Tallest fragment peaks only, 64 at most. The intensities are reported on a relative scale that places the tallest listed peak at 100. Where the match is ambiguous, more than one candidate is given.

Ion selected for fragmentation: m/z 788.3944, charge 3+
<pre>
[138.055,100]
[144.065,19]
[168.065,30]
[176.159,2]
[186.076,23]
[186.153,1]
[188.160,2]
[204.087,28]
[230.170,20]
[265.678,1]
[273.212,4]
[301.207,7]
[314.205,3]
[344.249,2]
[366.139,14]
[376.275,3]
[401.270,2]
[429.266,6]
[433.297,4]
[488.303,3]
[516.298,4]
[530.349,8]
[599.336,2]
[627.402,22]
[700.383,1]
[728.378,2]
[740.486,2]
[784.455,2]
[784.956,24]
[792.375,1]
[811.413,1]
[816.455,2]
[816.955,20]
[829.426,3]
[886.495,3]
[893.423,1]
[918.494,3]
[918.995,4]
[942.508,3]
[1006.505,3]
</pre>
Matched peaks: 376.275 (y1 +K(tmt)), 433.297 (y2 +G), 530.349 (y3 +P), 265.678 (y3 2+), 627.402 (y4 +P), 314.205 (y4 2+), 740.486 (y5 +L), 301.207 (b1 +(tmt)-A), 429.266 (b2 +Q), 516.298 (b3 +S), 792.375 (b5 +M(ox)E), 893.423 (b6 +T), 1006.505 (b7 +L), 599.336 (b4-CH4SO), 728.378 (b5-CH4SO), 829.426 (b6-CH4SO), 942.508 (b7-CH4SO), 273.212 (a1), 401.270 (a2), 488.303 (a3), 138.055 (ox HexNAc fragment), 144.065 (ox HexNAc fragment), 168.065 (ox HexNAc-2H2O), 186.076 (ox HexNAc-H2O), 204.087 (ox HexNAc), 366.139 (ox HexHexNAc), 816.955 (Y0 2+), 918.494 (Y1 2+), 230.170 (cleaved tag), 918.995 (Y1 2+ isotope)
First choice: (tmt)-AQSM(ox)ETLPPGK(tmt) + O-linked sugar of composition HexNAc2Hex2 (+730.264 Da) (site open)
How sure: fairly high

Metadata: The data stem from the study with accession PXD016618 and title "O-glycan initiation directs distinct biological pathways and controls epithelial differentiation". The sample derives from Homo sapiens. Protein digestion was performed with trypsin.